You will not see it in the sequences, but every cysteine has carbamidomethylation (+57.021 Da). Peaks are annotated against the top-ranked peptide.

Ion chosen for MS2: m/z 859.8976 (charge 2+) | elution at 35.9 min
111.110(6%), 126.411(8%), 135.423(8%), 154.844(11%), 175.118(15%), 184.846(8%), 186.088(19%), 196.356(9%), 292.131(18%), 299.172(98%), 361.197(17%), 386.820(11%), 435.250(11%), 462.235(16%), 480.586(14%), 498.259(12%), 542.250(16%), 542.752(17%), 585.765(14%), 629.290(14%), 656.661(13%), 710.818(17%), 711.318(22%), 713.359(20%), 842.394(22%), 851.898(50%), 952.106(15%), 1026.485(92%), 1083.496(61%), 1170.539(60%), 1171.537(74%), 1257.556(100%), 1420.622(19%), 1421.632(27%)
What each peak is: y1 at 175.118, y2 at 361.197, y3 at 498.259, y5 at 713.359, y6 at 842.394, y8 at 1026.485, y9 at 1083.496, y9^2 at 542.250, y10 at 1170.539, y10^2 at 585.765, y11 at 1257.556, y11^2 at 629.290, y12 at 1420.622, y12^2 at 710.818, b3 at 299.172, b4 at 462.235, int. GQ at 186.088, int. QY at 292.131, y9^2 isotope at 542.752, y12^2 isotope at 711.318, y10 isotope at 1171.537, y12 isotope at 1421.632
Possible peptides:
1. IGQYSSGPSETNHWR, very high
Chemical formula: C74H107N23O25 | Precursor error: -0.1 ppm | Matched intensity: 83% | Bonds covered: 10 of 14 | Source protein: Synaptotagmin-17 (SYT17, Q9BSW7) | Species: Homo sapiens | Measured neutral mass: 1717.781 Da

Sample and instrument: Taxon: Homo sapiens. The fragments were produced by HCD.